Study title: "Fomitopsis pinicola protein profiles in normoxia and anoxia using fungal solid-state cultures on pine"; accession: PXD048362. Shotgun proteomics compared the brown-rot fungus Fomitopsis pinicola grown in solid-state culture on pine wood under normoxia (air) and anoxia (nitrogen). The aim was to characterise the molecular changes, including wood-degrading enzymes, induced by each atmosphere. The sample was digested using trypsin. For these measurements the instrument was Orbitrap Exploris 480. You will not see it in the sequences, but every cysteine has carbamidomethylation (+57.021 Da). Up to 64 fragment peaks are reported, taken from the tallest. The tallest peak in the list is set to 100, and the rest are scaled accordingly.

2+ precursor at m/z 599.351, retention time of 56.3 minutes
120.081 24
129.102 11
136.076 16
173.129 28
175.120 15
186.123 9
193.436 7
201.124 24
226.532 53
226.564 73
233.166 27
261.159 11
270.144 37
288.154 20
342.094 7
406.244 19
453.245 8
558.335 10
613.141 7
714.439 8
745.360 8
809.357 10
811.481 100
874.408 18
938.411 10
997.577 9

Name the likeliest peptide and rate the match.
SLSVPGVAVNVR
P(correct): 99%

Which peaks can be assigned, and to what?
y1+: 175.120
y5+: 558.335
y7+: 714.439
y8+: 811.481
y8++: 406.244
y10+: 997.577
b2+: 201.124
b3+: 288.154
b3-H2O+: 270.144
a2+: 173.129

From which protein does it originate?
Ig-like domain-containing protein (FOMPIDRAFT_1120276, S8EEC8, Fomitopsis schrenkii), residues 792 to 803.